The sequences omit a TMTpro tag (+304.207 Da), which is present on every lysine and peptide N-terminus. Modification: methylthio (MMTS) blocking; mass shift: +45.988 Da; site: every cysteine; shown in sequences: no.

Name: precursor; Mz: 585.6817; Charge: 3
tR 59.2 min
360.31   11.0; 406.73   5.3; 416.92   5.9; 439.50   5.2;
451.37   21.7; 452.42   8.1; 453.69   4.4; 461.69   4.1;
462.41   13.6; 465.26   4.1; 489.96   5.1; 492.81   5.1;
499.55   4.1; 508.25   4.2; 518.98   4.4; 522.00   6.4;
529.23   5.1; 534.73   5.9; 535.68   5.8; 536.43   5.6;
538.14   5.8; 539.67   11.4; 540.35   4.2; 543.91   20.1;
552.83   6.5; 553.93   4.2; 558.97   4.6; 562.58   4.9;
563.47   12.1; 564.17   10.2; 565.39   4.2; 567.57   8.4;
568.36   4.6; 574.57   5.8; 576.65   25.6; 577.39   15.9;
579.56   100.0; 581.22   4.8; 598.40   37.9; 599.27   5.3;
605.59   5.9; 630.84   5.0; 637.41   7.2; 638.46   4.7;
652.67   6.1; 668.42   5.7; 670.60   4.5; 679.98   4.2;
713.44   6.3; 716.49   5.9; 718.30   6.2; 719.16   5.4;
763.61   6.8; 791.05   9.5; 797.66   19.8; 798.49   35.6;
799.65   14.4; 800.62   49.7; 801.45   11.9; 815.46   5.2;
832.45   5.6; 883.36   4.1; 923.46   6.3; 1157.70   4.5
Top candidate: REEIPLDFK, 99%
Modified residues: only the fixed ones
Elemental formula: C68[13C]14H133N15[15N]4O22
Monoisotopic mass: 1754.0224 Da
Error: +0.5 ppm
Intensity explained: 36%
Backbone bonds with an ion: 6 of 8
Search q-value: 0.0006
Protein: M-phase phosphoprotein 8 (MPHOSPH8, Q99549)
Position in protein: 468-476
Organism: Homo sapiens
Assigned peaks: 360.31 [b3++] | 416.92 [b4++] | 451.37 [y1] | 452.42 [y1 isotope] | 462.41 [y5++] | 465.26 [b5++] | 518.98 [y6++] | 522.00 [b6++] | 579.56 [b7++] | 598.40 [y2] | 599.27 [y2 isotope] | 713.44 [y3] | 832.45 [b4] | 923.46 [y5] | 1157.70 [b7]

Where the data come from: Source organism: Homo sapiens. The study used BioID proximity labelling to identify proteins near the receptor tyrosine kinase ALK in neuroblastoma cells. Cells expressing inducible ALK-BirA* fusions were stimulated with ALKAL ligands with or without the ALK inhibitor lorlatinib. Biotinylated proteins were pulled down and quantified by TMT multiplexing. Sample conditions: strain: neuroblastoma cell line expressing inducible ALK-BirA*; material: cells; extract: streptavidin pull-down of biotinylated proteins. The peptides come from proteins digested with trypsin. The instrument was Orbitrap Fusion Lumos, and the fragmentation method was CID. Low-resolution MS/MS; allow 0.5 m/z on fragment masses.